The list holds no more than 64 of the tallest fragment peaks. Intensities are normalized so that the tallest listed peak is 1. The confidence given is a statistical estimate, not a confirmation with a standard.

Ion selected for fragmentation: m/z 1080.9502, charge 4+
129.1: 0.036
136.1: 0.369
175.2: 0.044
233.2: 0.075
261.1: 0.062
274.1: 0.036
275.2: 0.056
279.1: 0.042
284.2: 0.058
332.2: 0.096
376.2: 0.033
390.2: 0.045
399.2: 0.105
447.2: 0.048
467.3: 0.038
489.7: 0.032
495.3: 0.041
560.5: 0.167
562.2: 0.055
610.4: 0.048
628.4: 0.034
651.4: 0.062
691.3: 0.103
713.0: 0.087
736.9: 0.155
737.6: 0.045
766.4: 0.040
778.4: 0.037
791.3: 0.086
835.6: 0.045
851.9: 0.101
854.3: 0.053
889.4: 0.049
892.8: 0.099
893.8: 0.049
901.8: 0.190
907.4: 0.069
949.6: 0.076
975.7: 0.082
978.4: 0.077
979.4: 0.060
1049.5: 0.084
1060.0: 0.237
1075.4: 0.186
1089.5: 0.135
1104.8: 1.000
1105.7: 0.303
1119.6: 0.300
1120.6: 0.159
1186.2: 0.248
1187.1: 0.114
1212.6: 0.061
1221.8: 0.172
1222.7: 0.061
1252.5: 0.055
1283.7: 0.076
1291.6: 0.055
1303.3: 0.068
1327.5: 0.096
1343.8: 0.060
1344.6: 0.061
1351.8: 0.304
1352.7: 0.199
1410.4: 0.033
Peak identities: y1 175.2; y3 467.3; y5 651.4; y6 766.4; y9 1119.6; y9^2 560.5; y11 1291.6; y19^2 1104.8; y19^3 736.9; y20^2 1186.2; y20^3 791.3; y21^2 1221.8; y22^2 1303.3; y23^2 1351.8; y23^3 901.8; b3 390.2; b6 691.3; b7 854.3; y21-H2O^2 1212.6; b2-H2O 275.2; b11-H2O 1252.5; imm. Y 136.1; y9 isotope 1120.6
Call: [Acetyl]-SYPADDYESEAAYDPYAYPGDYDMHTGDPKQDLAYER
Match probability: 0.90
Lower-ranked matches: -
Molecular formula: C191H258N44O70S; Error: +0.3 ppm; Matched intensity: 54%; Bonds covered: 14 of 36; Order not shown by the fragments: S1-P3, A4-D6, E8-D14, P19-T26, G27-D28, P29-Q31, L33-A34, Y35-E36

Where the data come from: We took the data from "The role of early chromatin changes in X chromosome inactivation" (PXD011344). Sample from Mus musculus. Experimental condition: strain: TX1072 female embryonic stem cell line or derived clone; material: embryonic stem cell nuclear extract; extract: anti-FLAG immunoprecipitation, on-bead digest. The digest was prepared with trypsin. Measured on Orbitrap Fusion (HCD). Expect fragment mass errors of up to 0.5 m/z.